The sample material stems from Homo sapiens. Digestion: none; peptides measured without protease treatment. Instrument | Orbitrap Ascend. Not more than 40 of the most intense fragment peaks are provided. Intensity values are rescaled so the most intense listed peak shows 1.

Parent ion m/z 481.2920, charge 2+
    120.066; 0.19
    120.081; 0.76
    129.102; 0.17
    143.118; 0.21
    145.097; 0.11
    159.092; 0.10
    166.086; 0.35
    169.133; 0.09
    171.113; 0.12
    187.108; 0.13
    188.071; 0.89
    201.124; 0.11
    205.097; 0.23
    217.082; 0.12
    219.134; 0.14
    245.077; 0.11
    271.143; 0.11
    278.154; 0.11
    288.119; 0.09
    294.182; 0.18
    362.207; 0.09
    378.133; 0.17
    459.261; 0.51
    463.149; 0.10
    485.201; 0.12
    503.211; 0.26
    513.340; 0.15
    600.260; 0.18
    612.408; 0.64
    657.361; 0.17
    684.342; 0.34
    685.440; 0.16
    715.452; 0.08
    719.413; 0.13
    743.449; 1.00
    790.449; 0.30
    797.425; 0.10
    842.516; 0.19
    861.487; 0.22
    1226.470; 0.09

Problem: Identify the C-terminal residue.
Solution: That is threonine (T).

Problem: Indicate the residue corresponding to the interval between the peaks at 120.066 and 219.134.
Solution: That is a gap of 99.068, so it matches valine (V) (residue mass 99.068).

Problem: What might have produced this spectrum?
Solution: KATVIVMVT - 99%

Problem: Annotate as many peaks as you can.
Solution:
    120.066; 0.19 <y1>
    120.081; 0.76 <n/a>
    129.102; 0.17 <n/a>
    143.118; 0.21 <n/a>
    145.097; 0.11 <n/a>
    159.092; 0.10 <n/a>
    166.086; 0.35 <n/a>
    169.133; 0.09 <n/a>
    171.113; 0.12 <n/a>
    187.108; 0.13 <n/a>
    188.071; 0.89 <n/a>
    201.124; 0.11 <y2-H2O>
    205.097; 0.23 <n/a>
    217.082; 0.12 <n/a>
    219.134; 0.14 <y2>
    245.077; 0.11 <n/a>
    271.143; 0.11 <n/a>
    278.154; 0.11 <n/a>
    288.119; 0.09 <n/a>
    294.182; 0.18 <n/a>
    362.207; 0.09 <n/a>
    378.133; 0.17 <n/a>
    459.261; 0.51 <n/a>
    463.149; 0.10 <n/a>
    485.201; 0.12 <n/a>
    503.211; 0.26 <n/a>
    513.340; 0.15 <b5>
    600.260; 0.18 <n/a>
    612.408; 0.64 <b6>
    657.361; 0.17 <n/a>
    684.342; 0.34 <n/a>
    685.440; 0.16 <n/a>
    715.452; 0.08 <a7>
    719.413; 0.13 <n/a>
    743.449; 1.00 <b7>
    790.449; 0.30 <n/a>
    797.425; 0.10 <n/a>
    842.516; 0.19 <b8>
    861.487; 0.22 <n/a>
    1226.470; 0.09 <n/a>

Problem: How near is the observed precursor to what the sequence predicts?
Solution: That is an error of +1.7 ppm, since the calculated m/z is 481.2912.

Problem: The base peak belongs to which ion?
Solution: What appears at m/z 743.449 is b7, namely the first 7 residues (KATVIVM), charge 1+.

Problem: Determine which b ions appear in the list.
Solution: b5, b6, b7 and b8.